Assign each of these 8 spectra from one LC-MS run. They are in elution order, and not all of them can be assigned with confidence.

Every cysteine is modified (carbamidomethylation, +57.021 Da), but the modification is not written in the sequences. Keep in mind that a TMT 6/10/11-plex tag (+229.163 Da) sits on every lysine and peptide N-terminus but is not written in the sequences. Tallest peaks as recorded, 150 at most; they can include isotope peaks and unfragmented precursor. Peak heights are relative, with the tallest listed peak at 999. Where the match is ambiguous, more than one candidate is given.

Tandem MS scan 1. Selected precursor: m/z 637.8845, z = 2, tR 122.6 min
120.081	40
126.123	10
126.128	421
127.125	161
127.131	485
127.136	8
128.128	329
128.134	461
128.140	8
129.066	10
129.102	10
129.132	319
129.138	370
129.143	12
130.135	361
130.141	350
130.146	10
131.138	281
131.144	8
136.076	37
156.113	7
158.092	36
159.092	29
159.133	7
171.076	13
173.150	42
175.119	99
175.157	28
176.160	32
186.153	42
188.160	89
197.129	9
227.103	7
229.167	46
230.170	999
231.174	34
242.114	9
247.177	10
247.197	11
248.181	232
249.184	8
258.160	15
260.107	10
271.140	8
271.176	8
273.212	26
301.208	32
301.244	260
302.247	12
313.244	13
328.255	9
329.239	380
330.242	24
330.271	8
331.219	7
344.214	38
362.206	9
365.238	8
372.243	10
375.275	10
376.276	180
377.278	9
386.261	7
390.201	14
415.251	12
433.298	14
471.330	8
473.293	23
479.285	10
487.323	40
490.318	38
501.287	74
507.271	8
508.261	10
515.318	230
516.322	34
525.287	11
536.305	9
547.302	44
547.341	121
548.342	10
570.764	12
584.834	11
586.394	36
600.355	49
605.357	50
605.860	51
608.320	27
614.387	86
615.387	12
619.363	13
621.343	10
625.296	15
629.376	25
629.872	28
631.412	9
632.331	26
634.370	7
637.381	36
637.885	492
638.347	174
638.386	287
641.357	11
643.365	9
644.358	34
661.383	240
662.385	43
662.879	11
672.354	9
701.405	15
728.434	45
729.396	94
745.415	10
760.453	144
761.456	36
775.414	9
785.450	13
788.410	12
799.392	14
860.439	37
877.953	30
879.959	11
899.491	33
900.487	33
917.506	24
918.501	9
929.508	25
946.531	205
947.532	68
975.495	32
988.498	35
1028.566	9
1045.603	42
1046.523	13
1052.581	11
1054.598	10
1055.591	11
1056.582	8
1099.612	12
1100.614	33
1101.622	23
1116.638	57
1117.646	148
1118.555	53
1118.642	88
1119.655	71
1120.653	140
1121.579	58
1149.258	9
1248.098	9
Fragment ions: 376.276 -> y1 | 490.318 -> y2 | 547.341 -> y3 | 661.383 -> y4 | 760.453 -> y5 | 946.531 -> y6 | 329.239 -> b1 | 515.318 -> b2 | 614.387 -> b3 | 728.434 -> b4 | 785.450 -> b5 | 899.491 -> b6 | 473.293 -> y2-NH3 | 644.358 -> y4-NH3 | 929.508 -> y6-NH3 | 301.244 -> a1 | 487.323 -> a2 | 586.394 -> a3 | 629.376 -> prec-NH3 2+ | 637.885 -> prec 2+ | 271.140 -> internal VNG | 159.092 -> immonium W | 230.170 -> tag ion | 126.123 -> tag reporter | 126.128 -> tag reporter | 127.125 -> tag reporter | 127.131 -> tag reporter | 127.136 -> tag reporter | 128.128 -> tag reporter | 128.134 -> tag reporter | 128.140 -> tag reporter | 129.132 -> tag reporter | 129.138 -> tag reporter | 129.143 -> tag reporter | 130.135 -> tag reporter | 130.141 -> tag reporter | 130.146 -> tag reporter | 131.138 -> tag reporter | 131.144 -> tag reporter | 231.174 -> tag ion iso1 | 302.247 -> a1 iso1 | 330.242 -> b1 iso1 | 377.278 -> y1 iso1 | 516.322 -> b2 iso1 | 548.342 -> y3 iso1 | 615.387 -> b3 iso1 | 629.872 -> prec-NH3 2+ iso1 | 638.386 -> prec 2+ iso1 | 662.385 -> y4 iso1 | 761.456 -> y5 iso1 | 900.487 -> b6 iso1 | 947.532 -> y6 iso1
First choice: VWVNGNK (confidence 0.99)

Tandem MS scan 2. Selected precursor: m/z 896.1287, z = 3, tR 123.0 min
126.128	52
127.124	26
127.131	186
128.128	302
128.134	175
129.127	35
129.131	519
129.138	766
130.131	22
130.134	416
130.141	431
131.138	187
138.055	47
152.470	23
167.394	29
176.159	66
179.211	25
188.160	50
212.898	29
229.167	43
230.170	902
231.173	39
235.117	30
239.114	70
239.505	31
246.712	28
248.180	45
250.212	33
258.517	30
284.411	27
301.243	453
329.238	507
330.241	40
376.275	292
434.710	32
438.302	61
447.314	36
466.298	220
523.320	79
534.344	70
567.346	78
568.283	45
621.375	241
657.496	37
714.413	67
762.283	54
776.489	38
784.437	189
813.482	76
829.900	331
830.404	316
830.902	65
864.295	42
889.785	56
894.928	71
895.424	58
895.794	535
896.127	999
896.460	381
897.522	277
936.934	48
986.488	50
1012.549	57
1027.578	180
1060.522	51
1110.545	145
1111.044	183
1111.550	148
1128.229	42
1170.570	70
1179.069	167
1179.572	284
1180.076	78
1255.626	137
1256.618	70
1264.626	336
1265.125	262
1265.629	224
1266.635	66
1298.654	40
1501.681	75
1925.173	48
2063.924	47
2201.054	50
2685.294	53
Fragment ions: 376.275 -> y1 | 447.314 -> y2 | 534.344 -> y3 | 621.375 -> y4 | 784.437 -> y5 | 1012.549 -> y7 | 829.900 -> y12 2+ | 986.488 -> y15 2+ | 1110.545 -> y17 2+ | 1179.069 -> y18 2+ | 329.238 -> b1 | 466.298 -> b2 | 567.346 -> b3 | 714.413 -> b4 | 813.482 -> b5 | 1027.578 -> b7 | 1170.570 -> y18-NH3 2+ | 301.243 -> a1 | 438.302 -> a2 | 889.785 -> prec-H2O 3+ | 895.794 -> prec 3+ | 239.114 -> internal HT | 230.170 -> tag ion | 126.128 -> tag reporter | 127.124 -> tag reporter | 127.131 -> tag reporter | 128.128 -> tag reporter | 128.134 -> tag reporter | 129.127 -> tag reporter | 129.131 -> tag reporter | 129.138 -> tag reporter | 130.131 -> tag reporter | 130.134 -> tag reporter | 130.141 -> tag reporter | 131.138 -> tag reporter | 231.173 -> tag ion iso1 | 330.241 -> b1 iso1 | 830.404 -> y12 2+ iso1 | 830.902 -> y12 2+ iso2 | 896.127 -> prec 3+ iso1 | 896.460 -> prec 3+ iso2 | 1111.044 -> y17 2+ iso1 | 1111.550 -> y17 2+ iso2 | 1179.572 -> y18 2+ iso1 | 1180.076 -> y18 2+ iso2
First choice: VHTFVVDCSNREDIYSSAK picked at isotope +1 (confidence 0.99)

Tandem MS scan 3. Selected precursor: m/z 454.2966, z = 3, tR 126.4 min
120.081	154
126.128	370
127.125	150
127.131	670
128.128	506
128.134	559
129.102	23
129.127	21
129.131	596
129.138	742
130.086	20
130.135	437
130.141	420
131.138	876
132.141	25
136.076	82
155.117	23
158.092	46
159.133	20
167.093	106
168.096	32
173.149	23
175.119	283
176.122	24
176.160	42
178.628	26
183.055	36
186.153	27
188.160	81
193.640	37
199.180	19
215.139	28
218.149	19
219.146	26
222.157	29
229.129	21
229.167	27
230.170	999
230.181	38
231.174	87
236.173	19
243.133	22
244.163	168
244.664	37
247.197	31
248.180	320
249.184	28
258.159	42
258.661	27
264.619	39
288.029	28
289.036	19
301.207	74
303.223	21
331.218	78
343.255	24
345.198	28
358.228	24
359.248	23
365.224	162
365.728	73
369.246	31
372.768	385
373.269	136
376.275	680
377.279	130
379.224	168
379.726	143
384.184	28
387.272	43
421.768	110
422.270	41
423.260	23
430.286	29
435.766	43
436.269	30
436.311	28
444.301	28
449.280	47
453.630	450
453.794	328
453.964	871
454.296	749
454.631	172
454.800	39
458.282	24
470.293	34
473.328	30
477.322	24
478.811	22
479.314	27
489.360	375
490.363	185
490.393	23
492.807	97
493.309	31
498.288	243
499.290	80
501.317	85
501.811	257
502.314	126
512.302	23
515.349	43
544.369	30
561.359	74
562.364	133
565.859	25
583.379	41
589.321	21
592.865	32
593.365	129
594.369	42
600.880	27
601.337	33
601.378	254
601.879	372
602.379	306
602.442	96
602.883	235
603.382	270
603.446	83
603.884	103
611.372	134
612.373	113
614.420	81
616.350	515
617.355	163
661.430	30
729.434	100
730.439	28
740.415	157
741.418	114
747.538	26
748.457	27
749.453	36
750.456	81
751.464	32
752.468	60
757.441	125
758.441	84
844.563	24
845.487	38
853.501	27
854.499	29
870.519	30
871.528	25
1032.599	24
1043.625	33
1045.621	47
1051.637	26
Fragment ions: 376.275 -> y1 | 372.768 -> y4 2+ | 430.286 -> y5 2+ | 331.218 -> b1 | 444.301 -> b2 | 616.350 -> b4 | 729.434 -> b5 | 492.807 -> b7 2+ | 359.248 -> y1-NH3 | 515.349 -> y2-NH3 | 614.420 -> y3-NH3 | 421.768 -> y5-NH3 2+ | 303.223 -> a1 | 473.328 -> a3 | 453.964 -> prec 3+ | 230.170 -> tag ion | 126.128 -> tag reporter | 127.125 -> tag reporter | 127.131 -> tag reporter | 128.128 -> tag reporter | 128.134 -> tag reporter | 129.127 -> tag reporter | 129.131 -> tag reporter | 129.138 -> tag reporter | 130.135 -> tag reporter | 130.141 -> tag reporter | 131.138 -> tag reporter | 132.141 -> tag reporter iso1 | 231.174 -> tag ion iso1 | 373.269 -> y4 2+ iso1 | 377.279 -> y1 iso1 | 422.270 -> y5-NH3 2+ iso1 | 454.296 -> prec 3+ iso1 | 454.631 -> prec 3+ iso2 | 493.309 -> b7 2+ iso1 | 617.355 -> b4 iso1 | 730.439 -> b5 iso1
First choice: TLGDLVRK picked at isotope +1 (confidence 0.99)

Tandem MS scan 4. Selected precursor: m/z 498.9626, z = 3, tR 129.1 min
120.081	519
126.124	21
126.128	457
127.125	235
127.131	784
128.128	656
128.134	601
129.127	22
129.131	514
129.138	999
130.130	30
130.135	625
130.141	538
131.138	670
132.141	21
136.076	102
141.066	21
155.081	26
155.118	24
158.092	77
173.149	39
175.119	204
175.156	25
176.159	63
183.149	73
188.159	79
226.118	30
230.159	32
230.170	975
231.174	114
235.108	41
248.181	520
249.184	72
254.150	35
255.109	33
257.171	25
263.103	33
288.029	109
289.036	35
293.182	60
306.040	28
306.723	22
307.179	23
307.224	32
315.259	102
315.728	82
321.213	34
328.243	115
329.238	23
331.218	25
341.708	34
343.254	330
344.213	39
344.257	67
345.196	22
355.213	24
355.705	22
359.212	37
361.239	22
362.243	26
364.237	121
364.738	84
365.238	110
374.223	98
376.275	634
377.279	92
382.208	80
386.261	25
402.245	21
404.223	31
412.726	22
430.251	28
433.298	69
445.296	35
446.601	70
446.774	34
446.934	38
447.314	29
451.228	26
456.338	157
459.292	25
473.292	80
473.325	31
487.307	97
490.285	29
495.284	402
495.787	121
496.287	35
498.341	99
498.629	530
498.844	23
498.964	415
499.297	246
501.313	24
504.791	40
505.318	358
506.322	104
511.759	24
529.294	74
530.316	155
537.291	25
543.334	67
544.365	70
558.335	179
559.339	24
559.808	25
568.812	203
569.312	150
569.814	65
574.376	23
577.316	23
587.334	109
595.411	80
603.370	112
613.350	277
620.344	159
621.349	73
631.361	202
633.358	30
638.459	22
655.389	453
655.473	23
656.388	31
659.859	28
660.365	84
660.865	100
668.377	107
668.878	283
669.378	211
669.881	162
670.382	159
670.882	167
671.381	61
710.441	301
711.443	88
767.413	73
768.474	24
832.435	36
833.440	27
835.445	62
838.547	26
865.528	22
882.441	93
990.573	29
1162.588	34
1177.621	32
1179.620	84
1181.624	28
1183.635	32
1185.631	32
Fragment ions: 376.275 -> y1 | 505.318 -> y2 | 620.344 -> y3 | 767.413 -> y4 | 882.441 -> y5 | 343.254 -> b1 | 456.338 -> b2 | 306.723 -> b3 2+ | 364.237 -> b4 2+ | 495.284 -> b6 2+ | 559.808 -> b7 2+ | 487.307 -> y2-H2O | 595.411 -> b3-NH3 | 710.441 -> b4-NH3 | 315.259 -> a1 | 498.629 -> prec 3+ | 120.081 -> immonium F | 230.170 -> tag ion | 126.124 -> tag reporter | 126.128 -> tag reporter | 127.125 -> tag reporter | 127.131 -> tag reporter | 128.128 -> tag reporter | 128.134 -> tag reporter | 129.127 -> tag reporter | 129.131 -> tag reporter | 129.138 -> tag reporter | 130.130 -> tag reporter | 130.135 -> tag reporter | 130.141 -> tag reporter | 131.138 -> tag reporter | 132.141 -> tag reporter iso1 | 231.174 -> tag ion iso1 | 307.224 -> b3 2+ iso1 | 344.257 -> b1 iso1 | 364.738 -> b4 2+ iso1 | 377.279 -> y1 iso1 | 495.787 -> b6 2+ iso1 | 496.287 -> b6 2+ iso2 | 498.964 -> prec 3+ iso1 | 499.297 -> prec 3+ iso2 | 506.322 -> y2 iso1 | 621.349 -> y3 iso1 | 711.443 -> b4-NH3 iso1
First choice: LIRDFDEK picked at isotope +1 (confidence 0.99)

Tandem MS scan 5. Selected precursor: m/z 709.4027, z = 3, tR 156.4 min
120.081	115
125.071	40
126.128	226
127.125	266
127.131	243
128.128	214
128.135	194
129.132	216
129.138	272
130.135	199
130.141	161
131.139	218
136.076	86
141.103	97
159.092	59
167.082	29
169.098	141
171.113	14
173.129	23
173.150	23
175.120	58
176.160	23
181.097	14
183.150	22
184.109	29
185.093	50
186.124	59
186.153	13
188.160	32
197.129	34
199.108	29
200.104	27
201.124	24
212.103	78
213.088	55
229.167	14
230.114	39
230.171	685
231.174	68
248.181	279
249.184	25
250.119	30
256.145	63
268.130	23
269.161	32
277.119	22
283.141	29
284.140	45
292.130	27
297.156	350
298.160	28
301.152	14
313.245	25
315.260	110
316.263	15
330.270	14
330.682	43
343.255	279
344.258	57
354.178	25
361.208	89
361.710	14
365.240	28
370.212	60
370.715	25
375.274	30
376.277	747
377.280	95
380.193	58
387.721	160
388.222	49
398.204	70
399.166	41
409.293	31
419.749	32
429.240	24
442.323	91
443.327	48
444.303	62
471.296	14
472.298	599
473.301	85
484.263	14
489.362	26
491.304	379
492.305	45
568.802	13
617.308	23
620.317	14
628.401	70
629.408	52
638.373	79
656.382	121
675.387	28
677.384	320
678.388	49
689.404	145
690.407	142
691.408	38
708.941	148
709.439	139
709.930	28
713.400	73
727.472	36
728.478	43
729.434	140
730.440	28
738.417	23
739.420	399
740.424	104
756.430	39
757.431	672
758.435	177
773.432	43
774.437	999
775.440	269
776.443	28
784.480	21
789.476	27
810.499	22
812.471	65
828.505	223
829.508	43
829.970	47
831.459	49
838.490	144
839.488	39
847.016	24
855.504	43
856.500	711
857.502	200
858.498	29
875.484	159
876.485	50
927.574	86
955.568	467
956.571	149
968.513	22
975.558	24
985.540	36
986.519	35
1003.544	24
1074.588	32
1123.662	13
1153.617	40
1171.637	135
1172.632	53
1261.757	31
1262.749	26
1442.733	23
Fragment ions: 376.277 -> y1 | 491.304 -> y2 | 677.384 -> y3 | 774.437 -> y4 | 387.721 -> y4 2+ | 875.484 -> y5 | 1003.544 -> y6 | 1074.588 -> y7 | 1171.637 -> y8 | 343.255 -> b1 | 472.298 -> b2 | 656.382 -> b4 | 757.431 -> b5 | 856.500 -> b6 | 955.568 -> b7 | 1123.662 -> b9 | 330.682 -> y3-NH3 2+ | 756.430 -> y4-H2O | 429.240 -> y5-H2O 2+ | 985.540 -> y6-H2O | 986.519 -> y6-NH3 | 1153.617 -> y8-H2O | 638.373 -> b4-H2O | 739.420 -> b5-H2O | 838.490 -> b6-H2O | 315.260 -> a1 | 444.303 -> a2 | 729.434 -> a5 | 828.505 -> a6 | 927.574 -> a7 | 141.103 -> internal PA-CO | 167.082 -> internal PS-H2O | 169.098 -> internal PA | 171.113 -> internal TP-CO | 173.129 -> internal TV-CO | 181.097 -> internal TP-H2O | 185.093 -> internal PS | 197.129 -> internal VP | 199.108 -> internal TP | 200.104 -> internal AQ | 201.124 -> internal TV | 212.103 -> internal QT-H2O | 230.114 -> internal QT | 256.145 -> internal PW-CO | 283.141 -> internal AQT-H2O | 284.140 -> internal PW | 297.156 -> internal PAQ | 301.152 -> internal AQT | 398.204 -> internal PAQT | 399.166 -> internal PWD | 159.092 -> immonium W | 230.171 -> tag ion | 126.128 -> tag reporter | 127.125 -> tag reporter | 127.131 -> tag reporter | 128.128 -> tag reporter | 128.135 -> tag reporter | 129.132 -> tag reporter | 129.138 -> tag reporter | 130.135 -> tag reporter | 130.141 -> tag reporter | 131.139 -> tag reporter | 231.174 -> tag ion iso1 | 298.160 -> internal PAQ iso1 | 316.263 -> a1 iso1 | 344.258 -> b1 iso1 | 377.280 -> y1 iso1 | 388.222 -> y4 2+ iso1 | 473.301 -> b2 iso1 | 492.305 -> y2 iso1 | 678.388 -> y3 iso1 | 730.440 -> a5 iso1 | 740.424 -> b5-H2O iso1 | 758.435 -> b5 iso1 | 775.440 -> y4 iso1 | 776.443 -> y4 iso2 | 829.508 -> a6 iso1 | 839.488 -> b6-H2O iso1 | 857.502 -> b6 iso1 | 858.498 -> b6 iso2 | 876.485 -> y5 iso1 | 956.571 -> b7 iso1 | 1172.632 -> y8 iso1
First choice: IEPSTVVPAQTPWDK (confidence 0.99)

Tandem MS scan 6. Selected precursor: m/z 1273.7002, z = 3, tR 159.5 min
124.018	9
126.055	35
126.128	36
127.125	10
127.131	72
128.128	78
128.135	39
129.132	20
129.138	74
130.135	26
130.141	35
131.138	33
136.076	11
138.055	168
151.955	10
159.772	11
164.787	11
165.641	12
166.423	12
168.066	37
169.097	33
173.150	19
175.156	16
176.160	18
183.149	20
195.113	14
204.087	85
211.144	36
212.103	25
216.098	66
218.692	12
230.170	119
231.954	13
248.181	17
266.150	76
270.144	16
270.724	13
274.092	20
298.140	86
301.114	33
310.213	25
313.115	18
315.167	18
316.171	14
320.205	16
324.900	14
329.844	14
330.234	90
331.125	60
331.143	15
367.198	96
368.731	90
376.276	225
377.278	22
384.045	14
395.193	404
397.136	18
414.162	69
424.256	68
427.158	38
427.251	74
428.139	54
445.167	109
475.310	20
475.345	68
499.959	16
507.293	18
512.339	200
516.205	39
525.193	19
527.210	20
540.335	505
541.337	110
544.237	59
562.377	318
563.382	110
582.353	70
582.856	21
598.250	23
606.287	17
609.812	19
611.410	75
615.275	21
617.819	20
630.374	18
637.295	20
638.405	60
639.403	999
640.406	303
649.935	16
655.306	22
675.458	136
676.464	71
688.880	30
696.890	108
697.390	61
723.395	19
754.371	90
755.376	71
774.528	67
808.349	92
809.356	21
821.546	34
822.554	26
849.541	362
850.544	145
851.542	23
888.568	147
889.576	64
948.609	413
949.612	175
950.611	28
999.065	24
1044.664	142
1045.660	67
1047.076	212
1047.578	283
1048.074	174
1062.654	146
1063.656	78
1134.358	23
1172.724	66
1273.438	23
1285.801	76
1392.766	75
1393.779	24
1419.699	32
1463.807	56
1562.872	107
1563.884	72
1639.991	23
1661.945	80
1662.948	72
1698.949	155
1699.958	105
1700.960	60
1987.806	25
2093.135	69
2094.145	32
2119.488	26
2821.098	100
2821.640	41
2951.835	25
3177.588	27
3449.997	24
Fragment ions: 376.276 -> y1 | 475.345 -> y2 | 562.377 -> y3 | 675.458 -> y4 | 774.528 -> y5 | 888.568 -> y6 | 1044.664 -> y8 | 1172.724 -> y9 | 1285.801 -> y10 | 1698.949 -> y14 | 2093.135 -> y18 | 1047.076 -> y18 2+ | 427.251 -> b2-CH4SO | 540.335 -> b3-CH4SO | 639.403 -> b4-CH4SO | 849.541 -> b6-CH4SO | 948.609 -> b7-CH4SO | 1062.654 -> b8-CH4SO | 1392.766 -> b11-CH4SO | 1463.807 -> b12-CH4SO | 1562.872 -> b13-CH4SO | 1661.945 -> b14-CH4SO | 266.150 -> internal PPA | 298.140 -> internal PAE | 301.114 -> internal NDA | 310.213 -> internal IVP | 313.115 -> internal TND-H2O | 315.167 -> internal VNT | 331.125 -> internal TND | 395.193 -> internal PPAE | 414.162 -> internal PNSD | 424.256 -> internal NIVP | 445.167 -> internal NTND | 606.287 -> internal PPAEPN | 655.306 -> internal PNSDLQ | 230.170 -> tag ion | 126.128 -> tag reporter | 127.125 -> tag reporter | 127.131 -> tag reporter | 128.128 -> tag reporter | 128.135 -> tag reporter | 129.132 -> tag reporter | 129.138 -> tag reporter | 130.135 -> tag reporter | 130.141 -> tag reporter | 131.138 -> tag reporter | 377.278 -> y1 iso1 | 541.337 -> b3-CH4SO iso1 | 563.382 -> y3 iso1 | 640.406 -> b4-CH4SO iso1 | 676.464 -> y4 iso1 | 850.544 -> b6-CH4SO iso1 | 851.542 -> b6-CH4SO iso2 | 889.576 -> y6 iso1 | 949.612 -> b7-CH4SO iso1 | 950.611 -> b7-CH4SO iso2 | 1045.660 -> y8 iso1 | 1047.578 -> y18 2+ iso1 | 1048.074 -> y18 2+ iso2 | 1063.656 -> b8-CH4SO iso1 | 1393.779 -> b11-CH4SO iso1 | 1563.884 -> b13-CH4SO iso1 | 1662.948 -> b14-CH4SO iso1 | 1699.958 -> y14 iso1 | 1700.960 -> y14 iso2 | 2094.145 -> y18 iso1
First choice: M(ox)NIVPIVNTNDAVVPPAEPNSDLQGVNVISVK picked at isotope +1 (confidence 0.80); none of these (confidence 0.20)

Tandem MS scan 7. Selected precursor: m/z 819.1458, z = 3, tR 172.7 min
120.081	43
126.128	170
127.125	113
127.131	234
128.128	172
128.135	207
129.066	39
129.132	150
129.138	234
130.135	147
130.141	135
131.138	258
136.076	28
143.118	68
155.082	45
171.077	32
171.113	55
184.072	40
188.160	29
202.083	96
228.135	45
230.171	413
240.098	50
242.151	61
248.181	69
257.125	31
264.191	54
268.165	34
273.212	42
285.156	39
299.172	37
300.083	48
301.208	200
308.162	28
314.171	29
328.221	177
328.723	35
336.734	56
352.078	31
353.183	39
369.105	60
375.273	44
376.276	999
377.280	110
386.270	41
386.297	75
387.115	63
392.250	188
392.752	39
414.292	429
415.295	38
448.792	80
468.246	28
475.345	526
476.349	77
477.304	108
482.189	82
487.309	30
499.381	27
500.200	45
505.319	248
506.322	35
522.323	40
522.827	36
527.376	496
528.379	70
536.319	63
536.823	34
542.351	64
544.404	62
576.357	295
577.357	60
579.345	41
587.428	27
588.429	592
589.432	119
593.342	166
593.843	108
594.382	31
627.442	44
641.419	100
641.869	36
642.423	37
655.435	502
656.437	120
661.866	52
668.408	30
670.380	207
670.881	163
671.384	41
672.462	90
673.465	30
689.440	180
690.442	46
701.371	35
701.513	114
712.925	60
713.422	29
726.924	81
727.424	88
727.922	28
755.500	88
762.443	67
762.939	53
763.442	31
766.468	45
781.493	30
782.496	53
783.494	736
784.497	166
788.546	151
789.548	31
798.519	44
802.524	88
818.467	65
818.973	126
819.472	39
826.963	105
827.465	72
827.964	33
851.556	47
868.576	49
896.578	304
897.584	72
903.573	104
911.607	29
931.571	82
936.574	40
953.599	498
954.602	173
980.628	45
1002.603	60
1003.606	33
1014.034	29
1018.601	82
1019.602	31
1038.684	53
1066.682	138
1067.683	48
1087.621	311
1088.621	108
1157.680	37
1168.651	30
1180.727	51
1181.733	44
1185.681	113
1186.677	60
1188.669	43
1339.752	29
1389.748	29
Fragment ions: 376.276 -> y1 | 505.319 -> y2 | 576.357 -> y3 | 689.440 -> y4 | 802.524 -> y5 | 931.571 -> y6 | 1002.603 -> y7 | 386.270 -> b1 | 798.519 -> b4 | 911.607 -> b5 | 536.319 -> b6 2+ | 1185.681 -> b7 | 593.342 -> b7 2+ | 641.869 -> b8 2+ | 1339.752 -> b9 | 670.380 -> b9 2+ | 726.924 -> b10 2+ | 762.443 -> b11 2+ | 826.963 -> b12 2+ | 487.309 -> y2-H2O | 668.408 -> b3-NH3 | 781.493 -> b4-NH3 | 1168.651 -> b7-NH3 | 661.866 -> b9-NH3 2+ | 1157.680 -> a7 | 242.151 -> internal GLA | 268.165 -> internal PGL | 314.171 -> internal LAE | 468.246 -> internal PGLAE | 230.171 -> tag ion | 126.128 -> tag reporter | 127.125 -> tag reporter | 127.131 -> tag reporter | 128.128 -> tag reporter | 128.135 -> tag reporter | 129.132 -> tag reporter | 129.138 -> tag reporter | 130.135 -> tag reporter | 130.141 -> tag reporter | 131.138 -> tag reporter | 377.280 -> y1 iso1 | 506.322 -> y2 iso1 | 536.823 -> b6 2+ iso1 | 577.357 -> y3 iso1 | 593.843 -> b7 2+ iso1 | 670.881 -> b9 2+ iso1 | 671.384 -> b9 2+ iso2 | 690.442 -> y4 iso1 | 727.424 -> b10 2+ iso1 | 727.922 -> b10 2+ iso2 | 762.939 -> b11 2+ iso1 | 763.442 -> b11 2+ iso2 | 782.496 -> b4-NH3 iso1 | 827.465 -> b12 2+ iso1 | 827.964 -> b12 2+ iso2 | 1003.606 -> y7 iso1 | 1186.677 -> b7 iso1
First choice: RWLLLCNPGLAELIAEK picked at isotope +1 (confidence 0.99)

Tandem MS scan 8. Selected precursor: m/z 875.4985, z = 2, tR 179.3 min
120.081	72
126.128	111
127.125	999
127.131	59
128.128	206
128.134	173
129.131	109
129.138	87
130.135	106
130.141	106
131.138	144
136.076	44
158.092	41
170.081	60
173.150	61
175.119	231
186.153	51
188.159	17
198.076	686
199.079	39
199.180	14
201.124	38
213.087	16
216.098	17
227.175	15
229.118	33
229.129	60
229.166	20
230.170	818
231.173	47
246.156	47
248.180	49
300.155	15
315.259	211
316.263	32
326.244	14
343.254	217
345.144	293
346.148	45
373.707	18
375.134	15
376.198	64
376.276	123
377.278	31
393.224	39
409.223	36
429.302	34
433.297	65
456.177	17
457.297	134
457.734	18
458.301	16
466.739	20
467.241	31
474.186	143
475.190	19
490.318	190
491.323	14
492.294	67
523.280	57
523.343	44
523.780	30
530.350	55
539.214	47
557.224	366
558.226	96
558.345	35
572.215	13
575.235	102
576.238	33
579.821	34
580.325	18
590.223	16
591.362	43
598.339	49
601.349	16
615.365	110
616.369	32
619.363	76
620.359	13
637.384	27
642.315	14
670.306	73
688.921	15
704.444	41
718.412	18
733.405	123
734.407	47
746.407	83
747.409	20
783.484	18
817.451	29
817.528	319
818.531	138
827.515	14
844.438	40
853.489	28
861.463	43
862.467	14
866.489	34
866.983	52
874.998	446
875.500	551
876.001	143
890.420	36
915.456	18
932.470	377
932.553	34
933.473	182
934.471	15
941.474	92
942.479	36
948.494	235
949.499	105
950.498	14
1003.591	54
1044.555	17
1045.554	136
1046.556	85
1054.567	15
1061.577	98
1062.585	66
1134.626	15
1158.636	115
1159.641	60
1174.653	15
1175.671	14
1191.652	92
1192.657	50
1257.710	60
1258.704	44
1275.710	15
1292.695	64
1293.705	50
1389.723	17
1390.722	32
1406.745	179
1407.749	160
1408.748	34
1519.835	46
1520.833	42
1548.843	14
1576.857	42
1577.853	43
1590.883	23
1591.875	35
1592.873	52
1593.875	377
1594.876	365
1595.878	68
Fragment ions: 175.119 -> y1 | 246.156 -> y2 | 393.224 -> y3 | 492.294 -> y4 | 591.362 -> y5 | 704.444 -> y6 | 817.528 -> y7 | 932.553 -> y8 | 1003.591 -> y9 | 1134.626 -> y10 | 1191.652 -> y11 | 1292.695 -> y12 | 1406.745 -> y13 | 343.254 -> b1 | 457.297 -> b2 | 558.345 -> b3 | 615.365 -> b4 | 746.407 -> b5 | 817.451 -> b6 | 932.470 -> b7 | 1045.554 -> b8 | 1158.636 -> b9 | 1257.710 -> b10 | 158.092 -> y1-NH3 | 229.129 -> y2-NH3 | 376.198 -> y3-NH3 | 1389.723 -> y13-NH3 | 598.339 -> b4-NH3 | 315.259 -> a1 | 429.302 -> a2 | 530.350 -> a3 | 718.412 -> a5 | 866.489 -> prec-NH3 2+ | 874.998 -> prec 2+ | 300.155 -> internal ADI | 326.244 -> internal ILV | 375.134 -> internal GMAD | 120.081 -> immonium F | 230.170 -> tag ion | 126.128 -> tag reporter | 127.125 -> tag reporter | 127.131 -> tag reporter | 128.128 -> tag reporter | 128.134 -> tag reporter | 129.131 -> tag reporter | 129.138 -> tag reporter | 130.135 -> tag reporter | 130.141 -> tag reporter | 131.138 -> tag reporter | 231.173 -> tag ion iso1 | 316.263 -> a1 iso1 | 458.301 -> b2 iso1 | 616.369 -> b4 iso1 | 747.409 -> b5 iso1 | 818.531 -> y7 iso1 | 866.983 -> prec-NH3 2+ iso1 | 875.500 -> prec 2+ iso1 | 876.001 -> prec 2+ iso2 | 933.473 -> b7 iso1 | 934.471 -> b7 iso2 | 1046.556 -> b8 iso1 | 1159.641 -> b9 iso1 | 1192.657 -> y11 iso1 | 1258.704 -> b10 iso1 | 1293.705 -> y12 iso1 | 1390.722 -> y13-NH3 iso1 | 1407.749 -> y13 iso1 | 1408.748 -> y13 iso2
First choice: INTGMADILVVFAR picked at isotope +1 (confidence 0.99)

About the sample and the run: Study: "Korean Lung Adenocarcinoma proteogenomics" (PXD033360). The specimen is from Homo sapiens. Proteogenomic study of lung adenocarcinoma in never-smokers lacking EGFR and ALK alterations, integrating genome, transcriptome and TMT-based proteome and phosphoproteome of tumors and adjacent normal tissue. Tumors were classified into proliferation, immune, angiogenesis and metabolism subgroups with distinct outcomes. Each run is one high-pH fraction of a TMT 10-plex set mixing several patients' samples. Conditions of this sample: material: lung tissue; clinical group: never-smoker lung adenocarcinoma without EGFR or ALK alteration; extract: tryptic peptides, high-pH reversed-phase fraction, global proteome; fraction: 24. Proteins were digested with trypsin. For these measurements the instrument was Q Exactive and fragmentation was done by HCD.